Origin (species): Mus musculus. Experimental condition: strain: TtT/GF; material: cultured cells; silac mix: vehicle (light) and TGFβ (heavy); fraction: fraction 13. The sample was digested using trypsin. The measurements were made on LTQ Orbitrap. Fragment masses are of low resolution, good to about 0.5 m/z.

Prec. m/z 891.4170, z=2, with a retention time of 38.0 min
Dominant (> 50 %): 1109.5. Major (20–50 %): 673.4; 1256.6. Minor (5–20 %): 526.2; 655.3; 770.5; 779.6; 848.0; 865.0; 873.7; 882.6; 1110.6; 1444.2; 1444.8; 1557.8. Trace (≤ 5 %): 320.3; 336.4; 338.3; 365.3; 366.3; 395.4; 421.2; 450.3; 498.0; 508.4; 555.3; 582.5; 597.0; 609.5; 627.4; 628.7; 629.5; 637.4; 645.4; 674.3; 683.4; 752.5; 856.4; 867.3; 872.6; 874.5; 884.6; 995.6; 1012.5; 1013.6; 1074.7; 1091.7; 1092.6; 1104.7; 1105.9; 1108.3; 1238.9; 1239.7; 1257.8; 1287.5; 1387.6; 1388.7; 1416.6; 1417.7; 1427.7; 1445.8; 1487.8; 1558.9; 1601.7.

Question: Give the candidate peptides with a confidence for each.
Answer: SHLGMFPQNSTSEANR(+6.02)
Estimated confidence: almost certain

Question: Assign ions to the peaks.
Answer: 366.3 [y(3)] | 582.5 [y(5)] | 683.4 [y(6)] | 884.6 [y(8)] | 1109.5 [y(10)] | 1256.6 [y(11)] | 628.7 [y(11)^2] | 1387.6 [y(12)] | 1444.8 [y(13)] | 1557.8 [y(14)] | 779.6 [y(14)^2] | 848.0 [y(15)^2] | 338.3 [b(3)] | 526.2 [b(5)] | 673.4 [b(6)] | 1416.6 [b(13)] | 1601.7 [b(15)] | 867.3 [y(8)-17] | 1091.7 [y(10)-18] | 1092.6 [y(10)-17] | 1427.7 [y(13)-17] | 320.3 [b(3)-18] | 508.4 [b(5)-18] | 655.3 [b(6)-18] | 645.4 [a(6)] | 882.6 [precursor-18^2] | 674.3 [b(6) 13C] | 1110.6 [y(10) 13C] | 1257.8 [y(11) 13C] | 1417.7 [b(13) 13C] | 1445.8 [y(13) 13C] | 1558.9 [y(14) 13C]

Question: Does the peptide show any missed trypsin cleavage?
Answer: Zero missed sites.

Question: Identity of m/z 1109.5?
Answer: m/z 1109.5 is y(10): the last 10 residues (PQNSTSEANR), charge 1+.